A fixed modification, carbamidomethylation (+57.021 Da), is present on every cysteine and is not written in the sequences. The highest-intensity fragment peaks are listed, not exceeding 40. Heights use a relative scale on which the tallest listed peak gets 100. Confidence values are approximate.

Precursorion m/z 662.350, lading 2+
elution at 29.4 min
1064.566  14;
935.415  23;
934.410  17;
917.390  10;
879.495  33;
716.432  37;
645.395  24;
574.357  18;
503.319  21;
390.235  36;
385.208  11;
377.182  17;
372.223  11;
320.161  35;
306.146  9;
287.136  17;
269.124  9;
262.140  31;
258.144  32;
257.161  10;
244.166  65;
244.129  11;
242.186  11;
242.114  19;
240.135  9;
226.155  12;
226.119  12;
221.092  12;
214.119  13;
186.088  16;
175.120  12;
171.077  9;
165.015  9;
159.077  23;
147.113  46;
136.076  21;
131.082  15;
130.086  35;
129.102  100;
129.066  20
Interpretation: ASTGQYAAAIKDK, secure
Matched intensity: 66% | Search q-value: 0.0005 | From protein: Flagellar motor switch protein FliM (fliM, F7IW30) | Location: 241-253 | Organism: Treponema denticola | Precursor neutral mass: 1322.685 Da
Assignments:
y(1)-18: 129.102
y(1)-17: 130.086
a(2): 131.082
imm Y: 136.076
y(1): 147.113
b(2): 159.077
internal-GQ: 186.088
internal-AAA: 214.119
b(3)-18: 242.114
internal-IK: 242.186
y(2)-18: 244.129
y(2): 262.140
internal-TGQ-18: 269.124
internal-TGQ: 287.136
internal-YAA: 306.146
y(3)-18: 372.223
internal-YAAA: 377.182
y(3): 390.235
y(4): 503.319
y(5): 574.357
y(6): 645.395
y(7): 716.432
y(8): 879.495
y(10): 1064.566

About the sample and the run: The sample was taken from Treponema denticola ATCC 35405. Conditions of this sample: strain: ATCC 35405. Digest: trypsin. Setup: Q Exactive, HCD.